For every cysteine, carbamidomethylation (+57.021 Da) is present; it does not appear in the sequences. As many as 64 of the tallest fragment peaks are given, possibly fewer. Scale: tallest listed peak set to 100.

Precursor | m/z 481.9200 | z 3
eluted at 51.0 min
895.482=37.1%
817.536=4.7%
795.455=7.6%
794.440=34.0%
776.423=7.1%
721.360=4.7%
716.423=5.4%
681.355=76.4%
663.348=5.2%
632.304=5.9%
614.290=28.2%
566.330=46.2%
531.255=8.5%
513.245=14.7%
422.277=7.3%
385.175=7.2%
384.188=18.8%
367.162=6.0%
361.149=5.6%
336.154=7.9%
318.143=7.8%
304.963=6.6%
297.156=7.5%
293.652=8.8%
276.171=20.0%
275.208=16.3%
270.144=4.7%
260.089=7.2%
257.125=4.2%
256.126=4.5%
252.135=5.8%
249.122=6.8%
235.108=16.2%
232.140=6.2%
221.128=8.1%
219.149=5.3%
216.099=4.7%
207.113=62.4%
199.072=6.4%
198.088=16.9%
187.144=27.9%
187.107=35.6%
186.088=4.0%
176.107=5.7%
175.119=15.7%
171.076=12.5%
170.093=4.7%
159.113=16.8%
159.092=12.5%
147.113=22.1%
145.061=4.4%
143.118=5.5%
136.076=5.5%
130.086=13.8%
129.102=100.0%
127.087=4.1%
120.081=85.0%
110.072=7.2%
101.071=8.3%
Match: QSVSFTLDGSFKK 0.99
Modified residues: none; Chemical formula: C65H102N16O21; Precursor mass error: -1.6 ppm; Matched intensity: 76%; Bonds covered: 8 of 12; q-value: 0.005; Residues the ladder does not order: Q1-S2, V3-F5, G9-S10
Identified fragments: 129.102 y1-H2O, 120.081 imm(F), 681.355 y6, 207.113 internal SF-CO, 566.330 y5, 895.482 y8, 187.107 internal SV, 794.440 y7, 147.113 y1, 276.171 internal FK, 384.188 b4-H2O, 198.088 b2-H2O, 159.113 internal SV-CO, 275.208 y2, 235.108 internal SF, 130.086 y1-NH3, 531.255 b5-H2O, 101.071 a1, 221.128 internal FT-CO, 336.154 internal SFT, 318.143 internal SFT-H2O, 297.156 b3-H2O, 422.277 y3, 260.089 internal DGS, 385.175 b4-NH3, 776.423 y7-H2O, 249.122 internal FT, 199.072 b2-NH3, 632.304 b6-H2O, 663.348 y6-H2O, 216.099 b2, 145.061 internal GS

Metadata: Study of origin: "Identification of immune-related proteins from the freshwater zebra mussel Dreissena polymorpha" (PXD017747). Material from Dreissena polymorpha was analysed. The digestion used trypsin. Run on Q Exactive HF.